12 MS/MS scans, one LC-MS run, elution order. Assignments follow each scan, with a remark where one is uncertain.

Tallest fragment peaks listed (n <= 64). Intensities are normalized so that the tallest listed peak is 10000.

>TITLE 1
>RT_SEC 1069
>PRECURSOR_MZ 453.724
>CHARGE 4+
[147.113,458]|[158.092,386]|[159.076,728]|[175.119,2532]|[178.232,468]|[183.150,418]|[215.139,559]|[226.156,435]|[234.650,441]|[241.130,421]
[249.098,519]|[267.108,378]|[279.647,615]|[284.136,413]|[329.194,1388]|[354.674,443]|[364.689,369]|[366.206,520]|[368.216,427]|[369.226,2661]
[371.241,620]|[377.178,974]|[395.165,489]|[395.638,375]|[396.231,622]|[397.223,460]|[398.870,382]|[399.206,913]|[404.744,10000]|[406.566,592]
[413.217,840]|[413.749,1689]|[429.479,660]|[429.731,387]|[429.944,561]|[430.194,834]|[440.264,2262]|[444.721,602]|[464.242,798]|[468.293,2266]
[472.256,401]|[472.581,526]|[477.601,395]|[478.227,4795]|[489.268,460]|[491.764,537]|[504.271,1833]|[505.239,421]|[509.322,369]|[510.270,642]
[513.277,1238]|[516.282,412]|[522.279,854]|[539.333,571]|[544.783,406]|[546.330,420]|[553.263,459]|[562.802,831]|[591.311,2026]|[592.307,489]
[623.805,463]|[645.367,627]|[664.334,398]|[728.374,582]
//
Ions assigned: {"y(1)+ +R": 175.119, "y(3)+ +GP": 329.194, "y(7)+": 728.374, "y(7)++": 364.689, "y(8)++ +P": 413.217, "y(1)-NH3+": 158.092}
Plausible peptides:
  GGPEREWSSPERGGGPR as its M+1 isotope, very low, 30%
  anything else, medium, 70%

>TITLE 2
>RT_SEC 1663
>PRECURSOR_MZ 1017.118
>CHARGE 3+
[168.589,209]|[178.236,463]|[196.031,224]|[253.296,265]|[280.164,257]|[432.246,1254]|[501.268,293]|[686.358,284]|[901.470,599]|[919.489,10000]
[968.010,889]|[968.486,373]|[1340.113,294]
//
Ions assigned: {"y(4)+": 432.246, "y(8)+": 919.489, "y(8)-H2O+": 901.470}
Plausible peptides:
  AASSFIPYC[Carbamidomethyl]S[Phospho]M[Oxidation]AQAQLC[Carbamidomethyl]FHGHRDAVK as its M+1 isotope, very low, 15%
  AAS[Phospho]SFIPYC[Carbamidomethyl]SM[Oxidation]AQAQLC[Carbamidomethyl]FHGHRDAVK as its M+1 isotope, very low, 10%
  AASS[Phospho]FIPYC[Carbamidomethyl]SM[Oxidation]AQAQLC[Carbamidomethyl]FHGHRDAVK as its M+1 isotope, very low, 10%
  AASSFIPY[Phospho]C[Carbamidomethyl]SM[Oxidation]AQAQLC[Carbamidomethyl]FHGHRDAVK as its M+1 isotope, very low, 5%
  anything else, low, 60%

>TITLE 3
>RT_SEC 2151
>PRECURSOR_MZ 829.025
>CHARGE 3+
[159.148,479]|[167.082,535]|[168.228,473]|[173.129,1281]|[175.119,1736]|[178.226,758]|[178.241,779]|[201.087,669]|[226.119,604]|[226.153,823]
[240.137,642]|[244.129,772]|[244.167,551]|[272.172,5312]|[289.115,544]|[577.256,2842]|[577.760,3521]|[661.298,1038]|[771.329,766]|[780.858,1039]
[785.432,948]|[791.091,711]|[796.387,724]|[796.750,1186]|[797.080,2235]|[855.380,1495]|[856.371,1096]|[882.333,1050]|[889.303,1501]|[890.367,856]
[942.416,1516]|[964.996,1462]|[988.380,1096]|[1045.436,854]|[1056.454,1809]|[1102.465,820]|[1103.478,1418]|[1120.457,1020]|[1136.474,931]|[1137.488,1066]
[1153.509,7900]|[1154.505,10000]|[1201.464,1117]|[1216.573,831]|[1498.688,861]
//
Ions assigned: {"y(1)+ +R": 175.119, "y(2)+ +P": 272.172, "y(5)+ +MEE": 661.298, "y(7)+ +GH": 855.380, "y(8)+ +S": 942.416, "y(9)+ +N": 1056.454, "y(10)+ +P": 1153.509, "y(10)++": 577.256, "b(7)+": 889.303, "b(8)+ +V": 988.380, "y(10)-NH3+": 1136.474, "internal SNS": 289.115, "y(10)++ 13C": 577.760, "y(10)+ 13C": 1154.505}
Plausible peptides:
  KY[Phospho]SNSDNVETIPNSGHMEEPR as its M+1 isotope, medium, 65%
  KYSNS[Phospho]DNVETIPNSGHMEEPR as its M+1 isotope, very low, 10%
  KYS[Phospho]NSDNVETIPNSGHMEEPR as its M+1 isotope, very low, 10%
Protein match: Metabotropic glycine receptor (Gpr158, Q8C419)

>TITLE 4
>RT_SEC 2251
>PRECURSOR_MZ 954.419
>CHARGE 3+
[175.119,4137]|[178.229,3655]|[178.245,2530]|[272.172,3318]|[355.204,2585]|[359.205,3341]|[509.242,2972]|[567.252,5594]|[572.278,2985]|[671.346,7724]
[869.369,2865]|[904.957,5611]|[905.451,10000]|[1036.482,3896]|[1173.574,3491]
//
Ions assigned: {"y(1)+ +R": 175.119, "y(2)+ +P": 272.172, "y(3)+ +S": 359.205, "y(6)+ +PQS": 671.346, "y(10)++": 567.252, "b(5)+": 572.278}
Plausible peptides:
  KQAEDTISNASSQLS[Phospho]SPPTS[Phospho]PQSSPR as its M+1 isotope, very low, 15%
  KQAEDTISNASSQLSS[Phospho]PPTS[Phospho]PQSSPR as its M+1 isotope, very low, 15%
  anything else, medium, 70%

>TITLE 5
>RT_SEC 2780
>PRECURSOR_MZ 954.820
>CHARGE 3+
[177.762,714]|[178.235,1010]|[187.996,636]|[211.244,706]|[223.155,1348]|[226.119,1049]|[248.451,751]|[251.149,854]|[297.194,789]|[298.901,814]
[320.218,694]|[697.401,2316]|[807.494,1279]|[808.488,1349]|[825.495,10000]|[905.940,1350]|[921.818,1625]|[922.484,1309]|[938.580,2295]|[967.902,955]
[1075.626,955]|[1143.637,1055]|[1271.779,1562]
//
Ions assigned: {"y(7)+": 825.495, "y(8)+ +I": 938.580, "y(9)+ +H": 1075.626, "y(11)+ +PV": 1271.779, "y(7)-H2O+": 807.494, "b(3)-H2O+": 297.194, "prec-H3PO4+++": 921.818, "internal HI-CO": 223.155, "internal QP": 226.119, "internal HI": 251.149}
Plausible peptides:
  KSVYGVTDETQSQS[Phospho]PVHIPSQPIRK as its M+1 isotope, very low, 35%
  KS[Phospho]VYGVTDETQSQSPVHIPSQPIRK as its M+1 isotope, very low, 5%
  KSVYGVTDETQS[Phospho]QSPVHIPSQPIRK as its M+1 isotope, very low, 5%
  anything else, low, 55%

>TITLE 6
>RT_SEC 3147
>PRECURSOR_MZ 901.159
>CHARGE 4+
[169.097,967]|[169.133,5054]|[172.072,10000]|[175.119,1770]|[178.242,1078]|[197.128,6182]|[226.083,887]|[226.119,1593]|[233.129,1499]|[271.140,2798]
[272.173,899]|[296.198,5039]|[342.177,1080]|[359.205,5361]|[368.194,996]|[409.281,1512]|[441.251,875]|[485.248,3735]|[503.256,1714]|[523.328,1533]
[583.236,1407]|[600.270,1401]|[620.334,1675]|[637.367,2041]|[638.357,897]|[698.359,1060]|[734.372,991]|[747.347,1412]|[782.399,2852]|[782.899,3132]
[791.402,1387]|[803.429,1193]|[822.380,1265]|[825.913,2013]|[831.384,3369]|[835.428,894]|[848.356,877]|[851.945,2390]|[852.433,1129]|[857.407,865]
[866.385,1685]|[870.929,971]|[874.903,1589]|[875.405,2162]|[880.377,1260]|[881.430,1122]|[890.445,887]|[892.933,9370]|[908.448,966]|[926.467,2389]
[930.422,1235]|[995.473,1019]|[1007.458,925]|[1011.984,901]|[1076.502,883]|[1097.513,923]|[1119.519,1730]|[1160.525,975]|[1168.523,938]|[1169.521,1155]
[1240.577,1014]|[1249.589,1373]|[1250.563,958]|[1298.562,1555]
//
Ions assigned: {"y(1)+ +R": 175.119, "y(3)+ +PS": 359.205, "y(5)+ +GS": 503.256, "b(2)+ +GN": 172.072, "b(3)+ +V": 271.140, "b(4)+ +P": 368.194, "y(3)-NH3+": 342.177, "y(5)-H2O+": 485.248, "y(6)-H2O+": 600.270, "y(9)-H2O+": 926.467, "y(16)-H2O++": 791.402, "y(17)-H2O++": 874.903, "y(22)-H2O++": 1168.523, "y(24)-H3PO4++": 1298.562, "internal VPV": 296.198, "internal PVVL": 409.281, "internal PVVLN": 523.328, "internal PVVLNN": 637.367, "y(17)-H2O++ 13C": 875.405}
Plausible peptides:
  GNVPVVLNNPY[Phospho]SENEQS[Phospho]PASGKQSPTKN[Deamidated]GSPSR as its M+1 isotope, very low, 35%
  GNVPVVLNNPY[Phospho]SEN[Deamidated]EQS[Phospho]PASGKQSPTKNGSPSR as its M+1 isotope, very low, 5%
  anything else, low, 60%

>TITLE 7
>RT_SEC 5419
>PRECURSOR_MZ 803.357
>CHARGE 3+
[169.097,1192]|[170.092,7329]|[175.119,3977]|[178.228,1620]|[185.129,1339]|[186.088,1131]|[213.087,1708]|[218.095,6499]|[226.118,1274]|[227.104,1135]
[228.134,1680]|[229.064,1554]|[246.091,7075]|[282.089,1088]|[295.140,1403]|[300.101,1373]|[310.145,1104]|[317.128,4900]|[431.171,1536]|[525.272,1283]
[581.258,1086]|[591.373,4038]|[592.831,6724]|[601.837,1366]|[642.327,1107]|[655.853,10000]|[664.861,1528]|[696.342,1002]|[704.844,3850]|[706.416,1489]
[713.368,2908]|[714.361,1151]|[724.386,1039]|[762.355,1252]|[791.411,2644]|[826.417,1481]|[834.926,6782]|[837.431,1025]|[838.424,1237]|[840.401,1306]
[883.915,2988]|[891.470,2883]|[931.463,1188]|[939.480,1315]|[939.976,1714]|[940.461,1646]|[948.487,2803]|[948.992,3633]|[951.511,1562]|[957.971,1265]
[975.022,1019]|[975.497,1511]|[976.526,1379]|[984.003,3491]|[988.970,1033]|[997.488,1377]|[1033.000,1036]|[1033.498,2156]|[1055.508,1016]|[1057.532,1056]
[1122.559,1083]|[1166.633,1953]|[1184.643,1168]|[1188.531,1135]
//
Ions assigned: {"y(1)+ +R": 175.119, "y(4)+ +FIR": 591.373, "b(2)+ +NM": 246.091, "b(3)+ +A": 317.128, "b(4)+ +N": 431.171, "y(10)-H3PO4+": 1184.643, "y(10)-H3PO4++": 592.831, "y(12)-H3PO4++": 664.861, "y(12)-H2O++": 704.844, "y(13)-H2O++": 762.355, "y(15)-H2O++": 840.401, "y(16)-H3PO4++": 883.915, "y(17)-H3PO4++": 940.461, "y(18)-H3PO4++": 997.488, "y(19)-H3PO4++": 1033.000, "b(2)-NH3+": 229.064, "b(3)-NH3+": 300.101, "a(2)+": 218.095, "y(19)-H3PO4++ 13C": 1033.498}
Plausible peptides:
  NMANLS[Phospho]GVN[Deamidated]GSPQS[Phospho]ALDFIRR, fairly high, 90%
Bonds covered: 5 of 20
Protein match: Glutamate receptor ionotropic, NMDA 2B (Grin2b, Q01097)

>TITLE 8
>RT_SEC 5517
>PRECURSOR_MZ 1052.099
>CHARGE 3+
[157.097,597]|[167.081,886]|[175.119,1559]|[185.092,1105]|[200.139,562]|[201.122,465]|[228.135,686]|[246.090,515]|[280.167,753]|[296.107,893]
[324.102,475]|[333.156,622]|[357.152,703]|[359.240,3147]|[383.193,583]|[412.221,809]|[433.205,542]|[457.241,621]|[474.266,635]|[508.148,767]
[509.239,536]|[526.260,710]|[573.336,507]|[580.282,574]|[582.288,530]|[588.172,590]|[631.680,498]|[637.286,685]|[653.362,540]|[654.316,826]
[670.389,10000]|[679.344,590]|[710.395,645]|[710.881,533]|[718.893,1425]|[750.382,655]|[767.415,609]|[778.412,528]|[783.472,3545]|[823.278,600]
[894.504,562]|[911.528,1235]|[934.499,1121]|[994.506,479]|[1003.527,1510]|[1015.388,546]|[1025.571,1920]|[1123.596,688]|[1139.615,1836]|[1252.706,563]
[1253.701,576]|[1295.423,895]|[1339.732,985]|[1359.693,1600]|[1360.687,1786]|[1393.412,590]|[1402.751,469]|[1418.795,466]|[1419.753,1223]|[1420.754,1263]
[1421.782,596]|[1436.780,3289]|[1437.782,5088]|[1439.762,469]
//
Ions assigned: {"y(1)+ +R": 175.119, "y(3)+ +AI": 359.240, "y(4)+ +D": 474.266, "y(5)+ +V": 573.336, "y(6)+ +P": 670.389, "y(7)+ +L": 783.472, "y(8)+ +Q": 911.528, "y(9)+ +N": 1025.571, "y(10)+ +N": 1139.615, "y(11)+ +L": 1252.706, "y(12)+ +S": 1339.732, "y(13)+ +P": 1436.780, "y(13)++": 718.893, "b(2)+ +C[Carbamidomethyl]Y": 324.102, "y(4)-NH3+": 457.241, "y(6)-NH3+": 653.362, "y(8)-NH3+": 894.504, "y(13)-NH3+": 1419.753, "b(4)-H3PO4+": 508.148, "a(2)+": 296.107, "internal PS-CO": 157.097, "internal PS-H2O": 167.081, "internal PS": 185.092, "internal NI-CO": 200.139, "internal SL": 201.122, "internal NI": 228.135, "internal MN": 246.090, "internal NNQ": 357.152, "internal PVDA": 383.193, "internal NIPS": 412.221, "internal PSLNN": 526.260, "internal PSLNNQ": 654.316, "y(11)+ 13C": 1253.701, "y(13)-NH3+ 13C": 1420.754, "y(13)+ 13C": 1437.782}
Plausible peptides:
  C[Carbamidomethyl]YDS[Phospho]PPS[Phospho]S[Phospho]PEMNIPSLNNQLPVDAIR, fairly high, 90%
Bonds covered: 13 of 25
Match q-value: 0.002
Protein match: Protein PALS2 (Pals2, Q9JLB0)

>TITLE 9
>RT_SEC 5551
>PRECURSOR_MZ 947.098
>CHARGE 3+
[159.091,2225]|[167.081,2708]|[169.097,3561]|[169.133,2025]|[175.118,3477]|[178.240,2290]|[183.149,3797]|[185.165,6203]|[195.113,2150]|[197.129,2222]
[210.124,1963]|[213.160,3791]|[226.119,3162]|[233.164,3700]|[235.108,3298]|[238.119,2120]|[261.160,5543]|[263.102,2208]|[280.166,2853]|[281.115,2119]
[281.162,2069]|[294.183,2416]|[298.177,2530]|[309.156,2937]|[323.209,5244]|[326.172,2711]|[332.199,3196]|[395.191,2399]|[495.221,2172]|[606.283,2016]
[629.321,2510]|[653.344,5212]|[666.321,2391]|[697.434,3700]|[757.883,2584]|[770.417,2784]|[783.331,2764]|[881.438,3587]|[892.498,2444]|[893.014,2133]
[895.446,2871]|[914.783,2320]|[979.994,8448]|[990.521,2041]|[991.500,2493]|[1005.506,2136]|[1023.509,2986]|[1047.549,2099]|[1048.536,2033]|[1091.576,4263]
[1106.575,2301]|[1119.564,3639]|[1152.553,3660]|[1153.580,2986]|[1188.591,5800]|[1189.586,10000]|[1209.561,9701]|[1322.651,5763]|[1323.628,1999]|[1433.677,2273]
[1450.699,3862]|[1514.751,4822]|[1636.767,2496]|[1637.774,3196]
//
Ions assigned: {"y(1)+ +R": 175.118, "y(3)++ +LM": 210.124, "y(7)+": 895.446, "y(8)+ +Q": 1023.509, "y(9)+ +E": 1152.553, "y(10)+ +G": 1209.561, "y(11)+ +I": 1322.651, "y(12)+ +Q": 1450.699, "y(13)+ +W": 1636.767, "y(16)++ +PPK": 979.994, "y(12)-NH3+": 1433.677, "b(3)-H2O+": 238.119, "b(4)-H2O+": 309.156, "b(6)-H2O+": 495.221, "b(10)-H3PO4+": 783.331, "internal PAG": 226.119, "internal PPK": 323.209, "imm(W)": 159.091, "y(13)+ 13C": 1637.774}
Plausible peptides:
  GTPAGEGSGS[Phospho]PPKWQIGEQEFEALMR, low, 50%
  GT[Phospho]PAGEGSGSPPKWQIGEQEFEALMR, very low, 25%
  GTPAGEGS[Phospho]GSPPKWQIGEQEFEALMR, very low, 10%
Protein match: Alpha-adducin (Add1, Q9QYC0)

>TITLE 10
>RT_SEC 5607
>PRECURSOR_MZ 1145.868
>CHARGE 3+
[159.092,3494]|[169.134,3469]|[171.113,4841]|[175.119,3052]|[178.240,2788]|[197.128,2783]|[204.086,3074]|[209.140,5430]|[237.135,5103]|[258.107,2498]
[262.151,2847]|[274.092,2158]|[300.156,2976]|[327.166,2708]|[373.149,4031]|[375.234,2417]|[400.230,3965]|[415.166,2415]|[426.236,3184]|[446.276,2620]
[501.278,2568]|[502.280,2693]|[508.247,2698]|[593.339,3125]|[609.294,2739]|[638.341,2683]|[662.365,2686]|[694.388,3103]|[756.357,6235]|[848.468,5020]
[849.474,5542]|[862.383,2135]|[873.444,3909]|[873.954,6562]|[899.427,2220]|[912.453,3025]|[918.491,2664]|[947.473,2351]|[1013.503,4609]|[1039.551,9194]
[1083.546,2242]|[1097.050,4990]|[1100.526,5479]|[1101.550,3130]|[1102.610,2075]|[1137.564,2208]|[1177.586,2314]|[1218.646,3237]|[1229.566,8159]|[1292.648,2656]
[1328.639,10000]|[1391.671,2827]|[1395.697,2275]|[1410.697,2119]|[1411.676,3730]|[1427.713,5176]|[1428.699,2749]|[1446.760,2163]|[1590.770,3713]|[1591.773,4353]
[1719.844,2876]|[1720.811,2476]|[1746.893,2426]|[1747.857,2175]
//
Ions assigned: {"y(1)+ +R": 175.119, "y(2)+ +S": 262.151, "y(3)+ +L": 375.234, "y(4)+ +A": 446.276, "y(5)+ +F": 593.339, "y(6)+ +T": 694.388, "y(9)+ +PTF": 1039.551, "b(2)+ +HV": 237.135, "b(7)+": 662.365, "b(9)+ +VS": 848.468, "b(12)+ +SAM": 1137.564, "y(12)-H3PO4+": 1292.648, "b(15)-H3PO4+": 1391.671, "a(2)+": 209.140, "internal PASA": 327.166, "internal PASAV": 426.236, "b(9)+ 13C": 849.474}
Plausible peptides:
  HVPASAVVSSAMNS[Phospho]APVLGTSPSS[Phospho]PTFTFALSR as its M+2 isotope, very low, 20%
  HVPASAVVSSAMNSAPVLGTS[Phospho]PSS[Phospho]PTFTFALSR as its M+2 isotope, very low, 20%
  HVPASAVVSS[Phospho]AMNSAPVLGTSPSS[Phospho]PTFTFALSR as its M+2 isotope, very low, 10%
  HVPASAVVSSAMNSAPVLGT[Phospho]SPSS[Phospho]PTFTFALSR as its M+2 isotope, very low, 5%
  anything else, low, 45%

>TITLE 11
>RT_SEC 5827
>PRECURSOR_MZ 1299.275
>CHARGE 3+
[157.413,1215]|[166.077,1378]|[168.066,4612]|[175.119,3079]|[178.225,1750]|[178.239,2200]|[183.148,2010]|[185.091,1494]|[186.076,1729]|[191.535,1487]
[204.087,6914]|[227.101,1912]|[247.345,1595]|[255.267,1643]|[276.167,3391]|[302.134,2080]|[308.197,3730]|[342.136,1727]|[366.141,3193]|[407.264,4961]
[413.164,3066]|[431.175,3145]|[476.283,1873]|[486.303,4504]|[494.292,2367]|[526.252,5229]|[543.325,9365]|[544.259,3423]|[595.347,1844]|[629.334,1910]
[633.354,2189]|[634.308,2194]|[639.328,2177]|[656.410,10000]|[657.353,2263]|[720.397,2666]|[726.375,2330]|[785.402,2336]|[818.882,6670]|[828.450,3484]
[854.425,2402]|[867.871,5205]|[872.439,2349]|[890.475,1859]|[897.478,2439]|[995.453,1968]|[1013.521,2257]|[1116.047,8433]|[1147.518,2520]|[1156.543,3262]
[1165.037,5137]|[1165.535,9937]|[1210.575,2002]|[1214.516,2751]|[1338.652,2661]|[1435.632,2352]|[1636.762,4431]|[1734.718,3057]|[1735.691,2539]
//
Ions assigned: {"y(1)+ +R": 175.119, "y(2)+ +T": 276.167, "y(4)+ +PL": 486.303, "y(5)+ +G": 543.325, "y(6)+ +L": 656.410, "y(8)+ +GD": 828.450, "y(9)+ +S[Phospho]": 995.453, "b(4)+": 431.175, "b(5)+ +L": 544.259, "b(6)+ +L": 657.353, "b(7)+ +Q": 785.402, "b(8)+ +S": 872.439, "y(9)-H3PO4+": 897.478, "y(14)-H3PO4+": 1435.632, "y(17)-H3PO4+": 1734.718, "y(17)-H3PO4++": 867.871, "y(23)-H3PO4++": 1165.037, "b(4)-H2O+": 413.164, "b(5)-H2O+": 526.252, "b(6)-H2O+": 639.328, "b(8)-H2O+": 854.425, "internal SP": 185.091, "internal PE": 227.101, "internal TEA": 302.134, "internal PPL": 308.197, "internal PPLV": 407.264, "internal PPLVST": 595.347, "y(23)-H3PO4++ 13C": 1165.535}
Plausible peptides:
  ETEALLQSIGISPEPPLVSTPSDAGS[Phospho]QDS[Phospho]GDLGPLTR as its M+1 isotope, medium, 80%
  ETEALLQSIGISPEPPLVSTPS[Phospho]DAGSQDS[Phospho]GDLGPLTR as its M+1 isotope, very low, 10%
Protein match: Cytoplasmic dynein 1 intermediate chain 1 (Dync1i1, Q3TYJ3)

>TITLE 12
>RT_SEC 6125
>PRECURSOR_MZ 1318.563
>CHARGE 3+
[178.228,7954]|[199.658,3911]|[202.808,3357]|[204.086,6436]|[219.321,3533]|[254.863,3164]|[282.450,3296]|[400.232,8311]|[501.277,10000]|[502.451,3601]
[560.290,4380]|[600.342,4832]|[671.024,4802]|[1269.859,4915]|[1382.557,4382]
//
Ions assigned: {"y(4)+": 400.232, "y(5)+ +T": 501.277, "y(6)+ +V": 600.342}
Plausible peptides:
  TDIPAC[Carbamidomethyl]EES[Phospho]PTPTLEEVC[Carbamidomethyl]AWAQS[Phospho]FDNLMVTPAGR as its M+1 isotope, very low, 20%
  TDIPAC[Carbamidomethyl]EES[Phospho]PT[Phospho]PTLEEVC[Carbamidomethyl]AWAQSFDNLMVTPAGR as its M+1 isotope, very low, 10%
  TDIPAC[Carbamidomethyl]EESPT[Phospho]PTLEEVC[Carbamidomethyl]AWAQS[Phospho]FDNLMVTPAGR as its M+1 isotope, very low, 10%
  anything else, low, 60%

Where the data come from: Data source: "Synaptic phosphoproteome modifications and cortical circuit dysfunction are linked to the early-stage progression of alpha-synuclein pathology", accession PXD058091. The sample was prepared from Mus musculus. The sample: strain: C57; material: sensorimotor cortex homogenate; treatment: monomeric alpha-synuclein (control); time: 3 months post-injection; extract: phosphopeptide enrichment (PolyMAC). Digestion: trypsin. Acquisition: HCD on Orbitrap Fusion Lumos.